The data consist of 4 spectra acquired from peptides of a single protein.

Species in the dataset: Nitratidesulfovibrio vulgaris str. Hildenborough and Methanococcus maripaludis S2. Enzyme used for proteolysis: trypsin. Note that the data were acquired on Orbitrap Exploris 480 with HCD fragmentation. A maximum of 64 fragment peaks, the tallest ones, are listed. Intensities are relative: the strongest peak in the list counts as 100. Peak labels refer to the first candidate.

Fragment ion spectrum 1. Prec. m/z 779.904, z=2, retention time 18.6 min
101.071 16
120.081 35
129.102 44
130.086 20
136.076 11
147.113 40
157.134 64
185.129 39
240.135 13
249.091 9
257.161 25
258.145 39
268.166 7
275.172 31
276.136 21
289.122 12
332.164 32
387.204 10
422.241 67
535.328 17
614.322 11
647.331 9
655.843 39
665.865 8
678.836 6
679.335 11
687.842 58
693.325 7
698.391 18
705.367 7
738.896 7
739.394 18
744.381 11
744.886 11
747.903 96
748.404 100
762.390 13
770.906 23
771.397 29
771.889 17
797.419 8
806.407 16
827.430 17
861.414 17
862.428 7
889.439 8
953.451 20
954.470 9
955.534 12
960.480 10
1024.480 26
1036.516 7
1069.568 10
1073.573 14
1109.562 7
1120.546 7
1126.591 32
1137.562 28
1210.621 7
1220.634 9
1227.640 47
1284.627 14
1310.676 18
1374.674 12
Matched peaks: 748.404 -> p-CH4SO++ isotope; 747.903 -> p-CH4SO++; 422.241 -> y3+; 157.134 -> a2+; 687.842 -> y11++; 1227.640 -> y10+; 129.102 -> y1-H2O+; 147.113 -> y1+; 258.145 -> y2-NH3+; 185.129 -> b2+; 655.843 -> y11-CH4SO++; 120.081 -> imm. F; 332.164 -> b3+; 1126.591 -> y9+; 275.172 -> y2+; 1137.562 -> b10+; 1024.480 -> b9+; 257.161 -> y2-H2O+; 276.136 -> int(FQ); 130.086 -> y1-NH3+; 698.391 -> y5+; 1310.676 -> y11-CH4SO+; 827.430 -> y6+; 861.414 -> b8+; 535.328 -> y4+; 101.071 -> imm. Q; 1284.627 -> b11+; 1374.674 -> y11+; 955.534 -> y7+; 614.322 -> y10++; 136.076 -> imm. Y; 744.886 -> y12++ isotope; 744.381 -> y12++; 1069.568 -> y8+; 960.480 -> b9-CH4SO+; 249.091 -> int(M(ox)T); 1220.634 -> b11-CH4SO+; 797.419 -> b8-CH4SO+; 268.166 -> b3-CH4SO+; 1109.562 -> y9-NH3+; 1120.546 -> b10-NH3+; 1210.621 -> y10-NH3+; 678.836 -> y11-H2O++
Peptide: AIM(ox)TGNKEYIFQK (confidence 99%)

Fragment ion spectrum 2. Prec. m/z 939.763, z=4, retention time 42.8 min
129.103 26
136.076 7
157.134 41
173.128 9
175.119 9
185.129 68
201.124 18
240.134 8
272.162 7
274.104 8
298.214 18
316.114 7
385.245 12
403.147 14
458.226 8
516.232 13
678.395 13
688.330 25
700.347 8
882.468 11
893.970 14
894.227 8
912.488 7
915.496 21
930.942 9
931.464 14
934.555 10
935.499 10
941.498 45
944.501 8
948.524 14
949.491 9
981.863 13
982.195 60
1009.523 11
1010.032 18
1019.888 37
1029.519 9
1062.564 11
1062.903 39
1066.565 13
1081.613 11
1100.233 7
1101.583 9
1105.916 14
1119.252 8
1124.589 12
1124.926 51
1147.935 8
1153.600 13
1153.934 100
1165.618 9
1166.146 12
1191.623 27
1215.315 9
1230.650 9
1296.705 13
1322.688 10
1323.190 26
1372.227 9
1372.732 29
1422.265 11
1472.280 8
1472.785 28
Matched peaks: 185.129 -> b2+; 941.498 -> b26+++; 157.134 -> a2+; 1062.903 -> y27+++ isotope; 1191.623 -> b23-NH3++; 1323.190 -> y22++ isotope; 298.214 -> b3+; 1010.032 -> y16++ isotope; 403.147 -> int(SGEE); 678.395 -> y5+; 1153.600 -> y30+++; 981.863 -> y25+++; 385.245 -> b4+; 1124.589 -> y29+++; 1062.564 -> y27+++; 1009.523 -> y16++; 1081.613 -> y8+; 934.555 -> y7+; 1322.688 -> y22++; 935.499 -> b18++; 175.119 -> y1+; 1165.618 -> y19++; 1372.227 -> y23++; 1101.583 -> y18++; 274.104 -> int(SGE); 1472.280 -> y25++; 700.347 -> b7+; 272.162 -> int(ALS); 316.114 -> int(GEE); 136.076 -> imm. Y
Peptide: LALSGEEITVVNAEKAIMTGNKEYIFQKYVQLR (confidence 98%)

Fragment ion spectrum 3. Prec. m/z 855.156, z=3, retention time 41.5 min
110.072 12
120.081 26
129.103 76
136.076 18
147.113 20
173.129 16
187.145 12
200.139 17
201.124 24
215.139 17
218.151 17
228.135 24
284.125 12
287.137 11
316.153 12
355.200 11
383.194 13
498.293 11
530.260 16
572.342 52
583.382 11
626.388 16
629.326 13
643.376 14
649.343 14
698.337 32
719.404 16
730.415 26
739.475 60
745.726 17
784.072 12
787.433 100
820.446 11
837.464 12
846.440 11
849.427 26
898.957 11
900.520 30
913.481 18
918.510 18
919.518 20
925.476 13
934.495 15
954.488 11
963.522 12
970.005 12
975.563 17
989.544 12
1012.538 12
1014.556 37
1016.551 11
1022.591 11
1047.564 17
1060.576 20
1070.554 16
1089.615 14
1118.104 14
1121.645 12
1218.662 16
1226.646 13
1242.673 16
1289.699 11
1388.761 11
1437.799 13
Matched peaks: 787.433 -> y8+; 129.103 -> y1-H2O+; 739.475 -> b7+; 572.342 -> y5+; 1014.556 -> y10+; 900.520 -> y9+; 730.415 -> y7+; 147.113 -> y1+; 1242.673 -> y12+; 643.376 -> y6+; 383.194 -> int(GVPE); 284.125 -> int(PEG); 1121.645 -> b11+; 316.153 -> int(SID); 583.382 -> b5+; 1022.591 -> b10+
Peptide: IKIEVGVPEGVSIDINLGSAPNTIK (confidence 99%)

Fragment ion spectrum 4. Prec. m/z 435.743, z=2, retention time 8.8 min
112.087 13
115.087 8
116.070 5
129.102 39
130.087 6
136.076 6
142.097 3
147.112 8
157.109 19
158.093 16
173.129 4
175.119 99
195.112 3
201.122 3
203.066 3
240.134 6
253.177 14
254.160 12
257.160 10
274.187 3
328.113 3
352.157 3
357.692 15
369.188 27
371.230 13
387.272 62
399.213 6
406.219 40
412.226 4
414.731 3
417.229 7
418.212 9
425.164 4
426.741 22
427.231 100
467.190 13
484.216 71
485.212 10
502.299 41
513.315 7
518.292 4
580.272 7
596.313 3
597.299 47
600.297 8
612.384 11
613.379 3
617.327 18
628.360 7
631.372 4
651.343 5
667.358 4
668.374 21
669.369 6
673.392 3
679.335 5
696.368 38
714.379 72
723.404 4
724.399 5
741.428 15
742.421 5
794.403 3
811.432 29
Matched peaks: 427.231 -> p-NH3++; 175.119 -> y1+; 714.379 -> y6+; 484.216 -> b4+; 387.272 -> y3+; 597.299 -> b5+; 502.299 -> y4+; 696.368 -> b6+; 369.188 -> b3+; 426.741 -> p-H2O++; 668.374 -> a6+; 157.109 -> y1-H2O+; 617.327 -> y5+; 158.093 -> y1-NH3+; 357.692 -> y6++; 467.190 -> b4-NH3+; 112.087 -> imm. R-NH3; 254.160 -> b2+; 257.160 -> y2-NH3+; 600.297 -> y5-NH3+; 580.272 -> b5-NH3+; 679.335 -> b6-NH3+; 328.113 -> int(PDD); 274.187 -> y2+
Peptide: RPDDIVR (confidence 99%)

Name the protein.
Large ribosomal subunit protein uL13 (rpl13, Q6LXM6, Methanococcus maripaludis).

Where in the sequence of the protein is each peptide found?
LALSGEEITVVNAEKAIMTGNKEYIFQKYVQLR (21-53), AIMTGNKEYIFQK (36-48), RPDDIVR (71-77), IKIEVGVPEGVSIDINLGSAPNTIK (98-122).

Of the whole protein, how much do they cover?
That is 65 of 137 residues, so 47%.